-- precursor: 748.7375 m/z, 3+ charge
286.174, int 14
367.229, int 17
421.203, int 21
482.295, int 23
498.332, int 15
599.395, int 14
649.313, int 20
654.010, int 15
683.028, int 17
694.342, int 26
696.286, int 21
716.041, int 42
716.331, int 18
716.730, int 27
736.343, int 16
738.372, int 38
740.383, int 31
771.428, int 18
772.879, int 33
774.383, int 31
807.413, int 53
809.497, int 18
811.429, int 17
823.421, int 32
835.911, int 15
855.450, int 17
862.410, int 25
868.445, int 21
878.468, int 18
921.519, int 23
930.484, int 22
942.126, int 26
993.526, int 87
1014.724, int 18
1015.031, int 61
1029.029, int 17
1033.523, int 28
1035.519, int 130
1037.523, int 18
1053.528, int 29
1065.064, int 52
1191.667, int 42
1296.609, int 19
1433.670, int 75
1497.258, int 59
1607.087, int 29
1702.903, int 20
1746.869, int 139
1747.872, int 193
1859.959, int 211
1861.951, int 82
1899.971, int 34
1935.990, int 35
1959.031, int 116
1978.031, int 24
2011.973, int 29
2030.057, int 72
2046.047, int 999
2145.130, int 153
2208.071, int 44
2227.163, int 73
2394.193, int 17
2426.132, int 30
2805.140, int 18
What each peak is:
mz,ion
738.37,y6
1053.53,y8
1296.61,y10
1433.67,y11
823.42,y13 2+
1746.87,y14
1859.96,y15
930.48,y15 2+
1959.03,y16
2046.05,y17
2145.13,y18
286.17,b3
498.33,b5
1191.67,b11
421.20,y3-H2O
1035.52,y8-H2O
1015.03,y17-NH3 2+
367.23,b4-H2O
1747.87,y14 isotope
Best hit: VVSVLTVLHQDW(+15.99)LNGKEYK
How sure: 0.75
Alternatives: nothing close
Observed mass: 2243.191 Da

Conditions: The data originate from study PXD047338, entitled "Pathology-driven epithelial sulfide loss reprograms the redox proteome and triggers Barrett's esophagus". Taxonomy: Homo sapiens. Conditions of this sample: material: esophageal biopsy. Cleaved with trypsin. Spectra from timsTOF Pro 2.